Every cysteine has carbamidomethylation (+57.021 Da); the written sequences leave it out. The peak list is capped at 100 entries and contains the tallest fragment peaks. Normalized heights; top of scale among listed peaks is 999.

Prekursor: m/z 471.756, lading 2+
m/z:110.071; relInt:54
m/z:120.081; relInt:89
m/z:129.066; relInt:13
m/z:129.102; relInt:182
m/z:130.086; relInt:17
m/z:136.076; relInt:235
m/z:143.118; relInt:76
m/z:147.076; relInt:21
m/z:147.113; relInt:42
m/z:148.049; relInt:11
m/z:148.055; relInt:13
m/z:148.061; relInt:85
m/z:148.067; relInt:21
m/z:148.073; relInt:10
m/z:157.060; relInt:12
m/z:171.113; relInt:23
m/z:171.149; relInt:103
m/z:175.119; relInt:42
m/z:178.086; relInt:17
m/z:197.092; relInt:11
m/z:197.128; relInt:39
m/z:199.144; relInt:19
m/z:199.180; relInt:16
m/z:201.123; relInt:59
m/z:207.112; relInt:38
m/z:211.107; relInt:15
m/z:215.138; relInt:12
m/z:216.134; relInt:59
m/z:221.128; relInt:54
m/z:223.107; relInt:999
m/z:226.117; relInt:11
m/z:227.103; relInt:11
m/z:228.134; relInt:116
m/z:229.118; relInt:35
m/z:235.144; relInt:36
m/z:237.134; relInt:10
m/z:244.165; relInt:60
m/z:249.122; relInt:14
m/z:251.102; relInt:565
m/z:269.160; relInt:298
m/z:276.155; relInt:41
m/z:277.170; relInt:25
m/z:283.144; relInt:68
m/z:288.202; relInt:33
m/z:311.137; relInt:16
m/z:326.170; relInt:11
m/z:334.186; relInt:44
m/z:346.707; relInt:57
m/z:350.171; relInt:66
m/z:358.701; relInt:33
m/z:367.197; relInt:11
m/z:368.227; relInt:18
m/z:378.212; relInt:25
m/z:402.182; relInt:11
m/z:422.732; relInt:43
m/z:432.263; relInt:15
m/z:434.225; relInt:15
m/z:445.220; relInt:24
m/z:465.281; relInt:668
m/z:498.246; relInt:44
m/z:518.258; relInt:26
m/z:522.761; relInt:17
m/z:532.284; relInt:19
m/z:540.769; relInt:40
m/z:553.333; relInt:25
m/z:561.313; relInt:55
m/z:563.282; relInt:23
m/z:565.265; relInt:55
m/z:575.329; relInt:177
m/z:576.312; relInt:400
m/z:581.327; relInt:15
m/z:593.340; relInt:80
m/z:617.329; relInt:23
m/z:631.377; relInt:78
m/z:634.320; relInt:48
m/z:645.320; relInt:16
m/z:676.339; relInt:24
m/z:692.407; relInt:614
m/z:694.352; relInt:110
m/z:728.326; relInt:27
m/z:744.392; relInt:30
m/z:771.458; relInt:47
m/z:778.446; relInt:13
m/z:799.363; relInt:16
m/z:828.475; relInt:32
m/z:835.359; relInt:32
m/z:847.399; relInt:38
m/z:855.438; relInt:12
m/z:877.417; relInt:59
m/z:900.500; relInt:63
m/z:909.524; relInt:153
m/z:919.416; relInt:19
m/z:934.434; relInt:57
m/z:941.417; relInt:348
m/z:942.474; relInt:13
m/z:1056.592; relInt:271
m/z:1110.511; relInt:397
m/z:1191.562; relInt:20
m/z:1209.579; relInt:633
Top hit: SYVQPVHL, confident
Theoretical neutral mass: 941.4971 Da
Matched intensity: 48%
Cleavages seen: 5 of 7
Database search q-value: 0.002
Protein: GRB2-related adapter protein (Grap, Q9CX99)
Protein positions: 210-217
Protein's organism: Mus musculus
Measured neutral mass: 941.497 Da
Matched peaks:
y2: 269.160
y3: 368.227
y4: 465.281
y5: 593.340
y6: 692.407
y6++: 346.707
b2: 251.102
b3: 350.171
y5-NH3: 576.312
a2: 223.107
PV internal: 197.128
QP internal: 226.117
VQ internal: 228.134
VH internal: 237.134
PVH internal: 334.186
immonium H: 110.071
immonium Y: 136.076

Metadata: This sample is of Mus musculus origin. The sample: material: CD4+ effector T cells; extract: Strep-Tactin affinity purification of PD-1 complexes. The digesting enzyme was trypsin. Data were collected on Orbitrap Fusion Lumos. Charge deconvolution was applied to those fragments whose charge was readable.